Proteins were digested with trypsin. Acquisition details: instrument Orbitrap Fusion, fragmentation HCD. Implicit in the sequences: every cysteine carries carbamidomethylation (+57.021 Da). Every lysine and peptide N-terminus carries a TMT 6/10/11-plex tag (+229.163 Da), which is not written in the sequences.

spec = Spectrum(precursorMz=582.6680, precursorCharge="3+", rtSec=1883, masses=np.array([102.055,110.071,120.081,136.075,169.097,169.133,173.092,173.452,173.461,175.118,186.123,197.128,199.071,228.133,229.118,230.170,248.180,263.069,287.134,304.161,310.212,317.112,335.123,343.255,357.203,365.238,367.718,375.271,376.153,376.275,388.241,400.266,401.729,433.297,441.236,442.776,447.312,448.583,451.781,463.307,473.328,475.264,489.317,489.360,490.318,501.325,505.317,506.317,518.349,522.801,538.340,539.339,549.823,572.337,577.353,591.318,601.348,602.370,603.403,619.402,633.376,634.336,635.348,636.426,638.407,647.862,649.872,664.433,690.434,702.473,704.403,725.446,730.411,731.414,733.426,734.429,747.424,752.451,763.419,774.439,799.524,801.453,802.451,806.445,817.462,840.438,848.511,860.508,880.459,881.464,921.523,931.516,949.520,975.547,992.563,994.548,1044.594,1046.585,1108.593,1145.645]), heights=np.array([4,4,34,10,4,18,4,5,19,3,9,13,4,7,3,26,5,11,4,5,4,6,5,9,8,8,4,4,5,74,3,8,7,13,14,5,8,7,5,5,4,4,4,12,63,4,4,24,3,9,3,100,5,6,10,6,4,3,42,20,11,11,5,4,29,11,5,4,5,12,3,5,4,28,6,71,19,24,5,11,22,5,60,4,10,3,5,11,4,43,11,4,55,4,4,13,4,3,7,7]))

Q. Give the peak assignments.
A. 376.275 = y1 +K | 539.339 = y2 +Y | 638.407 = y3 +V | 752.451 = y4 +N | 343.255 = b1 +I | 506.317 = b2 +Y | 619.402 = b3 +L | 734.429 = b4 +D | 881.464 = b5 +M[Oxidation] | 994.548 = b6 +L | 1108.593 = b7 +N | 848.511 = y5-NH3 | 817.462 = b5-CH4SO | 1044.594 = b7-CH4SO | 376.153 = internal-LDM[Oxidation] | 136.075 = immonium Y | 230.170 = cleaved tag

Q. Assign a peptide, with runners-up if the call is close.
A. IYLDM[Oxidation]LNVYK (prob. 99%)
Looks chimeric with: GTLTEAFPVLGGK [z=3] - 388.241 = b2 | 433.297 = y2 | 490.318 = y3 | 501.325 = b3 | 602.370 = b4 | 603.403 = y4 | 702.473 = y5 | 731.414 = b5 | 799.524 = y6 | 802.451 = b6 | 949.520 = b7 | 1145.645 = b9